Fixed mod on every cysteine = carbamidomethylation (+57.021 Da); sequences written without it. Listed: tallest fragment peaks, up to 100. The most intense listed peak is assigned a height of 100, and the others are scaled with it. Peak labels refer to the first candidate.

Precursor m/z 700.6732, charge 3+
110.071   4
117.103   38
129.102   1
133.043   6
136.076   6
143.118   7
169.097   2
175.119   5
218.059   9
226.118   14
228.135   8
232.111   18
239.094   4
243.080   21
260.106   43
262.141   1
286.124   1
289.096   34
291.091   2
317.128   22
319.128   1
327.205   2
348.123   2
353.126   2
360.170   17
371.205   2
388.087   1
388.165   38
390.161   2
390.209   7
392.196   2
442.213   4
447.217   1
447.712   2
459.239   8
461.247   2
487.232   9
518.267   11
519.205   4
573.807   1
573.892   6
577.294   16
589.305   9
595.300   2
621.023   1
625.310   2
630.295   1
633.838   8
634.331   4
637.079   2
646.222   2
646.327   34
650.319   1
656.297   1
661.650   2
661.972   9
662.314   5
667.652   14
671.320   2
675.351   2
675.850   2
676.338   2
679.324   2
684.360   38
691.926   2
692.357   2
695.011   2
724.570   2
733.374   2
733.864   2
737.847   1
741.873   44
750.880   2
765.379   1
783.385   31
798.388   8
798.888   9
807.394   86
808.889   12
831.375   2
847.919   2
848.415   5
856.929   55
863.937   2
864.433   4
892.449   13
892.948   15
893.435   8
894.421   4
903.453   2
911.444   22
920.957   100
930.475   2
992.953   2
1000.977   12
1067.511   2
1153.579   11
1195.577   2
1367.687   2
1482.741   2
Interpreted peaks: {"110.071": "H immonium", "133.043": "C(cam) immonium", "218.059": "int. CG", "228.135": "int. GAV", "232.111": "a2", "260.106": "b2", "289.096": "int. CGA", "317.128": "b3", "348.123": "int. MDT", "360.170": "a4", "388.165": "b4", "390.209": "y3", "459.239": "a5", "487.232": "b5", "577.294": "y12(2+)", "595.300": "y18(3+)", "633.838": "y13(2+)", "662.314": "b12-NH3(2+)", "667.652": "y20(3+)", "675.351": "y14-H2O(2+)", "675.850": "y14-NH3(2+)", "684.360": "y14(2+)", "741.873": "y15(2+)", "798.388": "y16-H2O(2+)", "798.888": "b16(2+)", "807.394": "y16(2+)", "847.919": "y17-H2O(2+)", "848.415": "y17-NH3(2+)", "856.929": "y17(2+)", "892.449": "y18(2+)", "892.948": "y18(2+)+i", "920.957": "y19(2+)", "1000.977": "y20(2+)", "1153.579": "y12", "1482.741": "y15"}
Proposed sequence: VCGAVMDTLKQHGAGAGGTRN - very strong, 98%
Modified residues: only the fixed ones | Calculated mass: 2099.0000 Da | Precursor mass error: -1.1 ppm | Bonds covered: 11 of 20

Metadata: Derived from Homo sapiens. Experimental condition: strain: Jurkat; extract: K-GG peptide immunoprecipitation; method: SILAC triple labelling (light/medium/heavy), basic reversed-phase fractionation; fraction: basic reversed-phase fraction 7. Fragment ions were generated by HCD.